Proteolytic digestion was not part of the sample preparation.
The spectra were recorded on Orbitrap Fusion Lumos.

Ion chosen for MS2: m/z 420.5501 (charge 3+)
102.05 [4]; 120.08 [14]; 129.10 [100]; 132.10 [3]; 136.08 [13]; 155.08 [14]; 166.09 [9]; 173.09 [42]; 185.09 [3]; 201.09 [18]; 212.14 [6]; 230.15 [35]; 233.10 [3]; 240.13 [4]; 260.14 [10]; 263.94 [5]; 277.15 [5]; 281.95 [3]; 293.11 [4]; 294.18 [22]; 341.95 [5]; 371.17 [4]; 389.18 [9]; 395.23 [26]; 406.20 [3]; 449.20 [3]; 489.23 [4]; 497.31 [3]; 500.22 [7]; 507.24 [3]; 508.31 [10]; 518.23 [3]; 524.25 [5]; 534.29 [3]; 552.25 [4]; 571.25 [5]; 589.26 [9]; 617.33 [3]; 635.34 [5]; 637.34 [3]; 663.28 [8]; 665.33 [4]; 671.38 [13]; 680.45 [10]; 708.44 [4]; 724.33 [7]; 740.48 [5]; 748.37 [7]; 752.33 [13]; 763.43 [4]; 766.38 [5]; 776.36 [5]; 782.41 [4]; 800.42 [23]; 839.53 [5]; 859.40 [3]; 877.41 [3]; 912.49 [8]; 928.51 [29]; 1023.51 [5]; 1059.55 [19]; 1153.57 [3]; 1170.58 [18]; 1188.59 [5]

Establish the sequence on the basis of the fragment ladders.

Precursor m/z = 420.5501, charge = 3+, neutral mass = 1258.628 Da.

Reading from the C-terminal end, the y series starts at water plus a proton (19.018):
y1 166.09: +147.07 = F
y2 294.18: +128.09 = K
y3 395.23: +101.05 = T
y4 508.31: +113.08 = L/I
y5 671.38: +163.07 = Y
y6 800.42: +129.04 = E
y7 928.51: +128.09 = K
y8 1059.55: +131.04 = M
y9 1188.59: +129.04 = E
Subtract the last y ion from the whole peptide (MH+): 71.05 = A

Start at 1.007 (a proton) and follow the b series from the N-terminus:
b2 201.09: +200.08 = a gap, perhaps A + E
b(n) 589.26: +388.17 = an unassigned stretch
b(n) 752.33: +163.07 = Y

The peptide comes out as AEMKEYITKF, calculated mass 1258.627 Da. Telling L from I takes more than these masses.

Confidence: high
Peak assignments:
166.09: y1
294.18: y2
395.23: y3
508.31: y4
671.38: y5
800.42: y6
928.51: y7
1059.55: y8
1188.59: y9
201.09: b2
589.26: b5
752.33: b6
277.15: y2-NH3
782.41: y6-H2O
1170.58: y9-H2O
571.25: b5-H2O
173.09: a2
724.33: a6
212.14: internal-TK-H2O
230.15: internal-TK
260.14: internal-MK
293.11: internal-EY
371.17: internal-EMK-H2O
389.18: internal-EMK
406.20: internal-EYI
507.24: internal-EYIT
518.23: internal-EMKE
534.29: internal-KEYI
552.25: internal-MKEY
102.05: imm(E)
120.08: imm(F)
136.08: imm(Y)